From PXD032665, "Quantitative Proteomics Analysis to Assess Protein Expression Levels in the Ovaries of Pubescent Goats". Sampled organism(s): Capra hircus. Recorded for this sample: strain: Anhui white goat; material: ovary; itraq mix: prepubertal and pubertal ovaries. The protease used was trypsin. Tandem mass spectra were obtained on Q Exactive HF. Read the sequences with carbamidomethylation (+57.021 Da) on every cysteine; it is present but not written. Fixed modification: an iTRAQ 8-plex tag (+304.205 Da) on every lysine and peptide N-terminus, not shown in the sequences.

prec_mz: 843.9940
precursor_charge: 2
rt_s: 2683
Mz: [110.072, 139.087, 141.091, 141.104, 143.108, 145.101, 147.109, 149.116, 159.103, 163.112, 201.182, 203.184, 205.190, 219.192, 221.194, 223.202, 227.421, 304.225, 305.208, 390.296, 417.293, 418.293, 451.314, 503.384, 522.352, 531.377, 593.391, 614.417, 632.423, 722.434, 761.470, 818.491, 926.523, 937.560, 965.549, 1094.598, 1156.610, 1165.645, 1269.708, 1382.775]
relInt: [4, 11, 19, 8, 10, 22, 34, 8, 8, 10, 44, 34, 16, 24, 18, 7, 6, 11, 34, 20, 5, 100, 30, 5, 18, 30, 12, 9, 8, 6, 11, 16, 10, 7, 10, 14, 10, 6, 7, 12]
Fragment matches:
451.314 → y1 +K
522.352 → y2 +A
593.391 → y3 +A
722.434 → y4 +E
926.523 → y6 +GF
1156.610 → y8 +TE
1269.708 → y9 +I
418.293 → b1 +I
531.377 → b2 +I
632.423 → b3 +T
761.470 → b4 +E
818.491 → b5 +G
965.549 → b6 +F
1094.598 → b7 +E
1165.645 → b8 +A
614.417 → b3-H2O
390.296 → a1
503.384 → a2
937.560 → a6
Possible sequences:
- IITEGFEAAK - 0.99
Modifications: only the fixed ones; Molecular formula: C63[13C]14H127N17[15N]2O22; Calculated mass: 1685.9813 Da; Precursor error: -4.7 ppm; Cleavages seen: 9 of 9; Precursor neutral mass: 1685.973 Da; Residues whose order the peaks leave open: none